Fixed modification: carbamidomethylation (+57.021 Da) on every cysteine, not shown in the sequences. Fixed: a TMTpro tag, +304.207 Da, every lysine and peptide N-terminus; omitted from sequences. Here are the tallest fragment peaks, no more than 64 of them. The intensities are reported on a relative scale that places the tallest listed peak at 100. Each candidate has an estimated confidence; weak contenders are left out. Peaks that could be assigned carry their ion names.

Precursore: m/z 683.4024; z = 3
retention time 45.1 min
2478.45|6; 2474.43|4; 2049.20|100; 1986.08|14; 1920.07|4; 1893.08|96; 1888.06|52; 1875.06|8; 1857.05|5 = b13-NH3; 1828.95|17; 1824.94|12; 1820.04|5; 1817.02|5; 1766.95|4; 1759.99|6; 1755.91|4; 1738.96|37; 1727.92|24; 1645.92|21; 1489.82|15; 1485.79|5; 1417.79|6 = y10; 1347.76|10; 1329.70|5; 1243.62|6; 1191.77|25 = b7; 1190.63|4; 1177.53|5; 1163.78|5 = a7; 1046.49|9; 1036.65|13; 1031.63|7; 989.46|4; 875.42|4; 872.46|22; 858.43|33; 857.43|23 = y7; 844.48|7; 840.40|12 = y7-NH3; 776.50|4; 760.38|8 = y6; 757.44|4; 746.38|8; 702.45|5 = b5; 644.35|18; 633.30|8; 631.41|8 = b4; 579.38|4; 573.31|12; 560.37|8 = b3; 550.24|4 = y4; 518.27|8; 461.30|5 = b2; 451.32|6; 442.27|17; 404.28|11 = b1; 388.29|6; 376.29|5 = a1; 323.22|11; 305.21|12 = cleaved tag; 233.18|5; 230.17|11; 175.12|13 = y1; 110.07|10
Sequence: VGVAAGKPPLSCQR
Est. probability: 99%
Molecular formula: C77[13C]14H156N22[15N]4O24S | Calculated monoisotopic mass: 2047.1858 Da | Error: -0.2 ppm | Share of listed intensity explained: 18% | Bonds covered: 9 of 13 | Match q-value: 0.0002 | Species: Rattus norvegicus | Neutral mass: 2047.185 Da | Order not fixed by the main ion series: G6-K7, P9-L10, S11-Q13
Probably co-isolated: HMALDMGNEIDTQNR (3+, m/z 683.67): 518.27 is y4, 573.31 is b2, 633.30 is y5, 644.35 is b3, 746.38 is y6, 757.44 is b4, 872.46 is b5, 875.42 is y7, 989.46 is y8, 1046.49 is y9, 1177.53 is y10

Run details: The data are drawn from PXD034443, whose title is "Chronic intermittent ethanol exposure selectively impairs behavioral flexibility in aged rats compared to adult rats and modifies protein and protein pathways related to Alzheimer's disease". The sample is from Rattus norvegicus. The sample: material: hippocampus; time: young adult (8 weeks old at start); tmt mix: ethanol gavage and water gavage rats; fraction: 17. Protein cleavage by trypsin. Run on Q Exactive HF.